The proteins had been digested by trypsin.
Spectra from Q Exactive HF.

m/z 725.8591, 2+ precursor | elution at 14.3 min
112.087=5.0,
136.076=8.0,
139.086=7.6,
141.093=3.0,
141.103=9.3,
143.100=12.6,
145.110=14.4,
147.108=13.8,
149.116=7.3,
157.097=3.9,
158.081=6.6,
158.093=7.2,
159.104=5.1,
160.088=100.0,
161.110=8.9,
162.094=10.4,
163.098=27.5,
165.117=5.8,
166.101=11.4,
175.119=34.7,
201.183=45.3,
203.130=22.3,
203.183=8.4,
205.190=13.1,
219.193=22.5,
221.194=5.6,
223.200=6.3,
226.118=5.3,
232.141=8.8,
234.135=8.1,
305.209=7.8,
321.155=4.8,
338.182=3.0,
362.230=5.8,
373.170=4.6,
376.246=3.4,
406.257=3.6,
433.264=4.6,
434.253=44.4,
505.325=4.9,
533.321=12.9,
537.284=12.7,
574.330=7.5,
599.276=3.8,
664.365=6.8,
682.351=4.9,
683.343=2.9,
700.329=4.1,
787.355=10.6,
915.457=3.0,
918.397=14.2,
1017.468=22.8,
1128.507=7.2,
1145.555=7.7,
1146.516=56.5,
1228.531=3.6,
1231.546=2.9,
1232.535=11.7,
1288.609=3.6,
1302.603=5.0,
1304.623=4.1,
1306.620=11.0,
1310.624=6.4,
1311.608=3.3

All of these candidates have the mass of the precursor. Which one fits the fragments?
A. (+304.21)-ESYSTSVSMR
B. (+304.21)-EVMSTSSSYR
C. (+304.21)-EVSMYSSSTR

B, peptide (+304.21)-EVMSTSSSYR.

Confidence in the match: very high, 99%
Peaks accounted for:
| m/z | ion |
|---|---|
| 175.119 | y1 |
| 338.182 | y2 |
| 599.276 | y5 |
| 700.329 | y6 |
| 787.355 | y7 |
| 918.397 | y8 |
| 1017.468 | y9 |
| 434.253 | b1 |
| 533.321 | b2 |
| 664.365 | b3 |
| 158.093 | y1-NH3 |
| 321.155 | y2-NH3 |
| 406.257 | a1 |
| 505.325 | a2 |
| 112.087 | immonium R-NH3 |
| 136.076 | immonium Y |